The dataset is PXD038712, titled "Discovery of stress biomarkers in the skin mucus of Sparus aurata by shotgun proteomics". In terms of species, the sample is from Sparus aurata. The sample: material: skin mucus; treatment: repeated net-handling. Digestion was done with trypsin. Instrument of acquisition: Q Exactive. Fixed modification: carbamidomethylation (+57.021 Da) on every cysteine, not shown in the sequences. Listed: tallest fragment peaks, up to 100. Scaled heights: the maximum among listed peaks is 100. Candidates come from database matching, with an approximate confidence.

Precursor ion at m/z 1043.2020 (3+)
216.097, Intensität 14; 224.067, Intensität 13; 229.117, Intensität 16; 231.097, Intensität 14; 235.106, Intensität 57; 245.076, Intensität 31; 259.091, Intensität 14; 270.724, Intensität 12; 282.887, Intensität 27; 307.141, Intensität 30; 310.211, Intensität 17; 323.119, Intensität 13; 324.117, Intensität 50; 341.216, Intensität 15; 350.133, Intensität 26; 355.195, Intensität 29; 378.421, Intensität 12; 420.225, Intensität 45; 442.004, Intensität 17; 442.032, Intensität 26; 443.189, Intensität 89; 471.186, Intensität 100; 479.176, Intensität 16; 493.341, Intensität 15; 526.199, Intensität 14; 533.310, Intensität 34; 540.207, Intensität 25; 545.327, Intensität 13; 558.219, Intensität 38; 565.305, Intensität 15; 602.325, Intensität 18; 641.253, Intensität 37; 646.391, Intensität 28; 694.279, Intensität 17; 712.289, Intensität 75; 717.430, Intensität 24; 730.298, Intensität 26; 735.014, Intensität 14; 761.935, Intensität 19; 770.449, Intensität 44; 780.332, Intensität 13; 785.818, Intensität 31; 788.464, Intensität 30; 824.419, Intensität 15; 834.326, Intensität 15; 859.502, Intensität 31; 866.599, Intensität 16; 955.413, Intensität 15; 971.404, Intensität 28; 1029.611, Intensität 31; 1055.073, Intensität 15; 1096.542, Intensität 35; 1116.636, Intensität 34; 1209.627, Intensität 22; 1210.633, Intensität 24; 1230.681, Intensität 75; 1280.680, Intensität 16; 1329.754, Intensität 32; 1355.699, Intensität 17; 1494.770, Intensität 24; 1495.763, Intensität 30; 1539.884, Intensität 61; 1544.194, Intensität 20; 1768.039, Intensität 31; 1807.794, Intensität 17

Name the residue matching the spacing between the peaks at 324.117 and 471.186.
Here the gap is 147.069, a match for phenylalanine (F) with its residue mass of 147.068.

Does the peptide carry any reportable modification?
Yes (cyclisation to pyroglutamate on the N-terminus).

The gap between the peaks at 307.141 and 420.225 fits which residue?
The spacing of 113.084 matches leucine or isoleucine (L/I), whose residue mass is 113.084.

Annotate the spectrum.
m/z 307.14: y2
m/z 420.23: y3
m/z 533.31: y4
m/z 646.39: y5
m/z 717.43: y6
m/z 788.46: y7
m/z 859.50: y8
m/z 1029.61: y10
m/z 1116.64: y11
m/z 1230.68: y12
m/z 1329.75: y13
m/z 1539.88: y15
m/z 770.45: y15 2+
m/z 324.12: b3
m/z 471.19: b4
m/z 558.22: b5
m/z 730.30: b7
m/z 761.94: y15-NH3 2+
m/z 540.21: b5-H2O
m/z 641.25: b6-H2O
m/z 712.29: b7-H2O
m/z 971.40: b10-H2O
m/z 443.19: a4
m/z 229.12: internal-LD
m/z 231.10: internal-EE-CO
m/z 235.11: internal-FS
m/z 245.08: internal-DE
m/z 259.09: internal-EE
m/z 310.21: internal-PIV
m/z 350.13: internal-DFS

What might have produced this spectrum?
[Gln->pyro-Glu]-QPDFSTASATILDEEPIVNSGLAAALLLCK - 0.99